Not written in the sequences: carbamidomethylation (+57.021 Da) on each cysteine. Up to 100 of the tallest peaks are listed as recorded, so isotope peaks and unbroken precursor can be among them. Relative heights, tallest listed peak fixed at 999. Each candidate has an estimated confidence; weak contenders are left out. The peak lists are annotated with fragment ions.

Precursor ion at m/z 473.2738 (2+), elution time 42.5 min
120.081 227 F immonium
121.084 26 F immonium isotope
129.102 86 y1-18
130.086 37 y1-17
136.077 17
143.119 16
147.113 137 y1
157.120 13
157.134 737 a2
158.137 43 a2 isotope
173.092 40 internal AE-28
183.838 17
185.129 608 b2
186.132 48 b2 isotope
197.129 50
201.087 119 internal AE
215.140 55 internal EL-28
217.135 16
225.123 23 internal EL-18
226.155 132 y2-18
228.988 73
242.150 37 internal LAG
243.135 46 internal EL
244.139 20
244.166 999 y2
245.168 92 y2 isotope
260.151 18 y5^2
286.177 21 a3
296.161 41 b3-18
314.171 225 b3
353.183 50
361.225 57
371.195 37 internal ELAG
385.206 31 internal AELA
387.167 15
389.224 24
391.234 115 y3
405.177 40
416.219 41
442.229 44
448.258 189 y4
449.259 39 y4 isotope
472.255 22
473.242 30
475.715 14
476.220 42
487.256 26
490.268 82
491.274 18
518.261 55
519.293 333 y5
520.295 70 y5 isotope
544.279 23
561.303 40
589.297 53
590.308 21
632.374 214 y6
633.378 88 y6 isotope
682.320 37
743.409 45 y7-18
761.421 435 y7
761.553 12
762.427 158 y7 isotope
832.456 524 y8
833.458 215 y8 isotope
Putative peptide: IAELAGFPK (0.99)
Modifications: none
Theoretical neutral mass: 944.5331 Da
Cleavages seen: 8 of 8
Observed mass: 944.533 Da
Order not shown by the fragments: none

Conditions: Sample details: organism: Metallosphaera javensis; material: whole cells; treatment: none (host monoculture). Digested with trypsin. The instrument was Orbitrap Exploris 480, and the fragmentation method was HCD.